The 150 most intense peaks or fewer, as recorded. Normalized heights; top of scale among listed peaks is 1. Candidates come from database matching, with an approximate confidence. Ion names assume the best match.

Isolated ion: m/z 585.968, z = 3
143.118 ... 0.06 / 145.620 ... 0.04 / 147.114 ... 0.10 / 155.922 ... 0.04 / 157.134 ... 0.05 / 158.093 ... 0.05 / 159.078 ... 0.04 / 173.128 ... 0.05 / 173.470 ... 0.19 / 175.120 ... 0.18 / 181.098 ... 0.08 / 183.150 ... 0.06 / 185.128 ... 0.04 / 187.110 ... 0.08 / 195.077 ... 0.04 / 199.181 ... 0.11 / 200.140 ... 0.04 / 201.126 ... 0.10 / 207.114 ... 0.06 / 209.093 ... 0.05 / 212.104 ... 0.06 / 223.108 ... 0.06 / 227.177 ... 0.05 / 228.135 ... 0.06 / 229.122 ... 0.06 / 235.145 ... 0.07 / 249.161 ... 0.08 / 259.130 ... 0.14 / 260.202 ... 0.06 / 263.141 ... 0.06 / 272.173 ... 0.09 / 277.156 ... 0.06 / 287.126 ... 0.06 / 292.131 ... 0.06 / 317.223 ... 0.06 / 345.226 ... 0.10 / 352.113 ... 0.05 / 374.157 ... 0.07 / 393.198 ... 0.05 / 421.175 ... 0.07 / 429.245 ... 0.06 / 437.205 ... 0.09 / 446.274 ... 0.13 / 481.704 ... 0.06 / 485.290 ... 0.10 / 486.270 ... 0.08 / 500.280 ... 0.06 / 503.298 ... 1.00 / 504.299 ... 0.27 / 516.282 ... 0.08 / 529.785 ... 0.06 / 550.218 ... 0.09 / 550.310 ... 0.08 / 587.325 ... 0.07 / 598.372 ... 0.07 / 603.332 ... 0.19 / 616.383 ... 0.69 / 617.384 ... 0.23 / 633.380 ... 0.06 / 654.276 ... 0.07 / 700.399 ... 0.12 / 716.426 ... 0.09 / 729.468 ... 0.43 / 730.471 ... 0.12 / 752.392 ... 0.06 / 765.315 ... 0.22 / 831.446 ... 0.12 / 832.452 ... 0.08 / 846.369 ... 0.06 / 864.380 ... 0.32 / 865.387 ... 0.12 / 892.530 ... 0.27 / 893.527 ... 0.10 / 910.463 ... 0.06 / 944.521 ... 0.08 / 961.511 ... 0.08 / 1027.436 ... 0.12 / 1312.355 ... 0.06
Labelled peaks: {"175.12": "y(1)+ +R", "345.23": "y(3)+ +GL", "446.27": "y(4)+ +T", "503.30": "y(5)+ +G", "616.38": "y(6)+ +L", "729.47": "y(7)+ +L", "892.53": "y(8)+ +Y", "292.13": "b(2)+ +YQ", "421.18": "b(3)+ +E", "550.22": "b(4)+ +E", "765.32": "b(6)+ +SQ", "864.38": "b(7)+ +V", "1027.44": "b(8)+ +Y", "158.09": "y(1)-NH3+", "429.25": "y(4)-NH3+", "485.29": "y(5)-H2O+", "486.27": "y(5)-NH3+", "598.37": "y(6)-H2O+", "846.37": "b(7)-H2O+", "159.08": "int(GT)", "199.18": "int(LL-CO)", "200.14": "int(QV-CO)", "227.18": "int(LL)", "228.14": "int(QV)", "235.15": "int(VY-CO)", "249.16": "int(YL-CO)", "263.14": "int(VY)", "277.16": "int(YL)", "504.30": "y(5)+ isotope", "617.38": "y(6)+ isotope", "730.47": "y(7)+ isotope", "865.39": "b(7)+ isotope", "893.53": "y(8)+ isotope"}
Assignment: YQEESQVYLLGTGLR - very strong
Chemical formula: C78H122N20O26
Bonds covered: 11 of 14
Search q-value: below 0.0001
Measured neutral mass: 1754.882 Da
Stretches of unproven order: Y1-Q2, S5-Q6, G13-L14

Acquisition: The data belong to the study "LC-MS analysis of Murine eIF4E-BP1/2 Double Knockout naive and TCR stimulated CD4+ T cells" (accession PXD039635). The sample was sourced from Mus musculus. Digest: trypsin. Tandem mass spectra were obtained on Orbitrap Fusion.